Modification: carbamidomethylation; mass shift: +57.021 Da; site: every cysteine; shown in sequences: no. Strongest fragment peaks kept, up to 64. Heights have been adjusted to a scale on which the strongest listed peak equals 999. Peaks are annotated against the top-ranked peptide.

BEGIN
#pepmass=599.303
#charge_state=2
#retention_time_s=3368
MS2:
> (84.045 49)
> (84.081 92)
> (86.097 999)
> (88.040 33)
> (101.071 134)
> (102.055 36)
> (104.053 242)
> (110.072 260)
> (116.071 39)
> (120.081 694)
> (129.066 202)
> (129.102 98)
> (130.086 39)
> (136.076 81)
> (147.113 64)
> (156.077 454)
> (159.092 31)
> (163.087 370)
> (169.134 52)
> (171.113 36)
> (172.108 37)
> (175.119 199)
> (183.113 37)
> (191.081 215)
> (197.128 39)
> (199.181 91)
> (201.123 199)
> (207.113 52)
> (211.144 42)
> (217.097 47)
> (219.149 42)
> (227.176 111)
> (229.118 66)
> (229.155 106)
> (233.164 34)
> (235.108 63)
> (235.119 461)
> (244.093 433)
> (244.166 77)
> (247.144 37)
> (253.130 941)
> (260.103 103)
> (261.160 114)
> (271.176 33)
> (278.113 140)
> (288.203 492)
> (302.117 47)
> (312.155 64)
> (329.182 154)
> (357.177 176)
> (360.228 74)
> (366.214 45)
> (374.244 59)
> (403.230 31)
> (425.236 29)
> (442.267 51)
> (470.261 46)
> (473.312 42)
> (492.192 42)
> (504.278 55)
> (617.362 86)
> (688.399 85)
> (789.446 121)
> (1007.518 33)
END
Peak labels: {"y1": 175.119, "y2": 288.203, "y3": 403.230, "y4": 504.278, "y5": 617.362, "y6": 688.399, "y7": 789.446, "y9": 1007.518, "b1": 191.081, "b2": 278.113, "y2-NH3": 271.176, "b2-H2O": 260.103, "b4-H2O": 492.192, "a1": 163.087, "int(DL-CO)": 201.123, "int(DL)": 229.118, "L/I immonium": 86.097, "D immonium": 88.040, "M immonium": 104.053, "F immonium": 120.081}
Best match: (carb)-FSMTALTDLR 90%
Chemical formula: C51H84N14O17S; Cleavages seen: 9 of 9; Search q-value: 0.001; Measured neutral mass: 1196.591 Da; Order not fixed by the main ion series: none

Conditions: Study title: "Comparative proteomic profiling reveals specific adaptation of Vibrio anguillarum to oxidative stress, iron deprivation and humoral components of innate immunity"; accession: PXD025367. Sample conditions: organism: Vibrio anguillarum. Protein digestion was performed with trypsin. MS2 spectra: HCD, acquired on Q Exactive.